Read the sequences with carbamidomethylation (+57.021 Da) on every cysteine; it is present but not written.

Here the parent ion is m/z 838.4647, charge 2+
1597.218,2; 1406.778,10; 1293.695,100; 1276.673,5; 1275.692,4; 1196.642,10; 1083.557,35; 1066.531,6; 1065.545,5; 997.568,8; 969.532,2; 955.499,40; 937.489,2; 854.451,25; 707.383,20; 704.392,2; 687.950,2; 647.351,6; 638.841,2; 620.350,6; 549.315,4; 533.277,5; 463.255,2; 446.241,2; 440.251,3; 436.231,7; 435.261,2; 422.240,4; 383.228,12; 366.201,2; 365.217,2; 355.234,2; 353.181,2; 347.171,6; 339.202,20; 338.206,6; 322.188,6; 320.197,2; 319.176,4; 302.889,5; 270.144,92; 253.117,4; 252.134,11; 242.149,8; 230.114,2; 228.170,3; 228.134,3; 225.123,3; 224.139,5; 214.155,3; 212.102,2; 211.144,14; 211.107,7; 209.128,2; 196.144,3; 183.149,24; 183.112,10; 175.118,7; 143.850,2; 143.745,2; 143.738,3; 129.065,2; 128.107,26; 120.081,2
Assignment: no reliable match
Observed mass: 1674.915 Da

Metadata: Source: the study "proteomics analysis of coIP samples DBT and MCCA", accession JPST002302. Taxonomy: Mus musculus. Sample details: treatment: IgG control pull-down. The peptides result from digestion with trypsin. Instrument = Q Exactive; fragmentation = HCD.